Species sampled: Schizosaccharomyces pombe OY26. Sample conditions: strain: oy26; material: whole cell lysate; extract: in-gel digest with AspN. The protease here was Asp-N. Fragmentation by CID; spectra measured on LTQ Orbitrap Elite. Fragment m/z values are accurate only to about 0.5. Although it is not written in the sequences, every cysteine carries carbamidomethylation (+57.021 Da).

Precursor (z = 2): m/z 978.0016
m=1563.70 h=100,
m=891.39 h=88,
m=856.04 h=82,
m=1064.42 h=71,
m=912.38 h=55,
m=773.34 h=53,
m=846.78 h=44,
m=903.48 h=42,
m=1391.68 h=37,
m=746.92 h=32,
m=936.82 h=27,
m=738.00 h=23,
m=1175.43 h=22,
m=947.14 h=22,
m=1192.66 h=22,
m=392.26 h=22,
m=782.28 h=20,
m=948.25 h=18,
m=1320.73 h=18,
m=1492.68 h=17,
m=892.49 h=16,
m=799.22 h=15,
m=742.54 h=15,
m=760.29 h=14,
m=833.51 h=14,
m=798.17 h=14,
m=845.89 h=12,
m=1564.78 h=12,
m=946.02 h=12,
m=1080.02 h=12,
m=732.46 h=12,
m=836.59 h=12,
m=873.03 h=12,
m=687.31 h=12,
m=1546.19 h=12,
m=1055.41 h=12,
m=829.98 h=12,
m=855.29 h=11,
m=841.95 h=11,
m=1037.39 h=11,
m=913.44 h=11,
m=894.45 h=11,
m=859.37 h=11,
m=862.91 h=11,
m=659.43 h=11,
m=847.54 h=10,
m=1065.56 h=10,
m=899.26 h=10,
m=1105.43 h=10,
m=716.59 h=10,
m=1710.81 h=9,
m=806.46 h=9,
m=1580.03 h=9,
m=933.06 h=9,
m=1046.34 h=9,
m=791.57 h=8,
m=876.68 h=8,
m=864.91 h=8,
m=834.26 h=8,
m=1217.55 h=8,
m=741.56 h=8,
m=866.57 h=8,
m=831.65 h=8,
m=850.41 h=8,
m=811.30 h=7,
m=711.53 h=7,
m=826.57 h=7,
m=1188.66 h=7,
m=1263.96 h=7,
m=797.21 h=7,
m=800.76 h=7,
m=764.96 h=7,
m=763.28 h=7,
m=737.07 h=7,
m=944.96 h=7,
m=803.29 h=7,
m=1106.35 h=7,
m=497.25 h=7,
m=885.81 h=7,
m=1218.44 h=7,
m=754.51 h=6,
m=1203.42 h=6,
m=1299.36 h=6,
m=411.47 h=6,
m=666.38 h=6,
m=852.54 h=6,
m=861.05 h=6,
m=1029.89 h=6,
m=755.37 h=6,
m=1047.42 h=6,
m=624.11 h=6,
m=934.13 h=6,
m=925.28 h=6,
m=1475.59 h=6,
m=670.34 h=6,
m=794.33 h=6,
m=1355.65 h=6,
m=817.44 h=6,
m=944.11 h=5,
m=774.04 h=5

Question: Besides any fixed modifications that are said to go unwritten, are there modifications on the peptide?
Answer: Yes, namely oxidation on M4.

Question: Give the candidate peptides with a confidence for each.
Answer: DIFM(+15.99)SQNLVQQATAFLL - 99%

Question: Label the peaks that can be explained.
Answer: {"392.26": "y3", "763.28": "y7", "834.26": "b7-H2O", "891.39": "y8", "892.49": "y8 M+1", "1046.34": "b9-H2O", "1064.42": "b9", "1065.56": "b9 M+1", "1175.43": "b10-NH3", "1192.66": "b10", "1217.55": "y11", "1218.44": "y11 M+1", "1320.73": "b11", "1391.68": "b12", "1475.59": "b13-NH3", "1492.68": "b13", "1563.70": "b14", "1564.78": "b14 M+1", "1580.03": "y14", "1710.81": "b15"}

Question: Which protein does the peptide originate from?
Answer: Probable clathrin heavy chain (chc1, Q10161), residues 548 to 564.

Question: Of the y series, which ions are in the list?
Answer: y3, y7, y8, y11 and y14.

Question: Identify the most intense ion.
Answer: That's b14 at m/z 1563.70, in other words the first 14 residues (DIFMSQNLVQQATA), charge 1+.